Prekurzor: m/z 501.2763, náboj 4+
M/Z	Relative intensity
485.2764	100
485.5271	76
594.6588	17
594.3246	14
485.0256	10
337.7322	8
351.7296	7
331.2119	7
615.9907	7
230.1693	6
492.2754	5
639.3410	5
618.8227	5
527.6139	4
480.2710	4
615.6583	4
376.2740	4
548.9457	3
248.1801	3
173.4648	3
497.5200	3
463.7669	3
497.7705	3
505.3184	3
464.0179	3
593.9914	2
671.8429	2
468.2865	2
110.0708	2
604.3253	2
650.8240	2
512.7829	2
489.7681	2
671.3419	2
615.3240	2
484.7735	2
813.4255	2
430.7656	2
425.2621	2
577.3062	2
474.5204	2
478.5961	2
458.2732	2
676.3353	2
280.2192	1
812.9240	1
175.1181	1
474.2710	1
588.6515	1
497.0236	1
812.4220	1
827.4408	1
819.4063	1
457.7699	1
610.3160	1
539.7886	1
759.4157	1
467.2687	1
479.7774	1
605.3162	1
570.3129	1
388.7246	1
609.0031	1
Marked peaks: y1+ = 376.2740, y2+ = 505.3184, y3++ = 331.2119, y4++ = 388.7246, y6++ = 512.7829, y7++ = 577.3062, y8++ = 650.8240, b2++ = 351.7296, b4++ = 489.7681, b7++ = 671.3419, y4-NH3+ = 759.4157, y8-CH4SO++ = 618.8227, b6-NH3++ = 605.3162, p-CH4SO++++ = 485.2764, p-NH3++++ = 497.0236, whole tag = 230.1693, p-CH4SO++++ iso1 = 485.5271, b7++ iso1 = 671.8429
Best hit: (tmt)-K(tmt)DM(ox)EFTDREK(tmt)
Estimated probability: 90%
Chemical formula: C78[13C]12H147N18[15N]3O27S
Precursor mass error: -2.4 ppm
Share of listed intensity explained: 62%
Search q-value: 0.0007
Protein match: coproporphyrinogen oxidase (CTHT_0005000, G0RY10)
Protein's organism: Chaetomium thermophilum

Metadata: The biological source of the sample is Thermochaetoides thermophila. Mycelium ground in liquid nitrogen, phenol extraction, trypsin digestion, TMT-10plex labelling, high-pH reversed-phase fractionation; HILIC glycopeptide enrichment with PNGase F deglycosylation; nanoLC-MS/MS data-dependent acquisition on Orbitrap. The sample: strain: CGMCC 3.17990; material: mycelium; medium: CCM medium; time: 3 days growth; temperature: 30, 50 and 55 °C mixed in one TMT set; fraction: 11. Enzyme: trypsin. Fragment spectra were generated by HCD and measured on Q Exactive Plus.